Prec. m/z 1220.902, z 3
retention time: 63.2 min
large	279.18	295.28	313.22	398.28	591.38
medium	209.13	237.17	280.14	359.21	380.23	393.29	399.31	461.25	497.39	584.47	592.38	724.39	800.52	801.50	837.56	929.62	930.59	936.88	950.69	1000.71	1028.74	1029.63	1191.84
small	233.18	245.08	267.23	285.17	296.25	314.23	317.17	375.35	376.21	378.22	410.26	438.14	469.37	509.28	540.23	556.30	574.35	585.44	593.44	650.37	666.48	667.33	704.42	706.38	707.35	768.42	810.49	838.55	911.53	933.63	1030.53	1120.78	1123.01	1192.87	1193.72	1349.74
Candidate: FIHVSTDEVYGETDEDALVGNHEASQLLPTNPY
Reliability: good
Mods: none | Molecular formula: C161H238N40O58 | Calculated mass: 3659.6904 Da | Bond coverage: 10 of 32 | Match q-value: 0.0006 | Source protein: Trifunctional UDP-glucose 4,6-dehydratase/UDP-4-keto-6-deoxy-D-glucose 3,5-epimerase/UDP-4-keto-L-rhamnose-reductase RHM1 (RHM1, Q9SYM5) | Peptide ends: one end was not made by the enzyme
Fragment annotation: 279.18: y2 | 393.29: y3 | 591.38: y5 | 704.42: y6 | 398.28: b3 | 497.39: b4 | 584.47: b5 | 800.52: b7 | 929.62: b8 | 1028.74: b9 | 375.35: y3-H2O | 574.35: y5-NH3 | 380.23: b3-H2O | 911.53: b8-H2O | 233.18: a2 | 469.37: a4 | 1000.71: a9 | 399.31: b3 iso1 | 592.38: y5 iso1 | 801.50: b7 iso1 | 930.59: b8 iso1 | 1029.63: b9 iso1

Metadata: Sampled organism(s): Arabidopsis thaliana. Recorded for this sample: genotype: DCS4 overexpression (Flag tag); treatment: immunoprecipitation bait DCS4 (Flag tag). Digest: trypsin. The spectra come from Orbitrap Fusion, and fragmentation was by HCD. Low-resolution MS/MS; allow 0.5 m/z on fragment masses.